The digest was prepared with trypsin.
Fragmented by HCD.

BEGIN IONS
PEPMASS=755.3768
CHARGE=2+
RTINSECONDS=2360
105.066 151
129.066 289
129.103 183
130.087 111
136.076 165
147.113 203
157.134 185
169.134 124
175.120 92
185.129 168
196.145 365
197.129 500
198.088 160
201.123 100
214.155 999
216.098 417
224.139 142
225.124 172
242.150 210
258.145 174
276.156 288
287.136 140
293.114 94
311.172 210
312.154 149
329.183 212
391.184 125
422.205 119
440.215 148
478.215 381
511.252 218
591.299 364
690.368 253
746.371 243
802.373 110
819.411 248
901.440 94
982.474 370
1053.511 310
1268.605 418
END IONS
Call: QISQAYEVLSDEK
Assignment confidence: near certain
Not ruled out: n/a
Mods: none; Elemental formula: C65H104N16O25; Monoisotopic mass: 1508.7359 Da; Precursor mass error: +2.1 ppm; Bond coverage: 11 of 12; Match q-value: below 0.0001; Stretches of unproven order: Q1-I2
Fragment annotation:
129.103 → y1-H2O
130.087 → y1-NH3
136.076 → immonium Y
147.113 → y1
198.088 → internal SQ-H2O
201.123 → internal IS
214.155 → a2
216.098 → internal SQ
224.139 → b2-H2O
225.124 → b2-NH3
242.150 → b2
258.145 → y2-H2O
276.156 → y2
287.136 → internal SQA
293.114 → internal YE
311.172 → b3-H2O
312.154 → b3-NH3
329.183 → b3
391.184 → y3
440.215 → b4-NH3
478.215 → y4
511.252 → b5-NH3
591.299 → y5
690.368 → y6
746.371 → parent-H2O 2+
802.373 → b7-H2O
819.411 → y7
901.440 → b8-H2O
982.474 → y8
1053.511 → y9
1268.605 → y11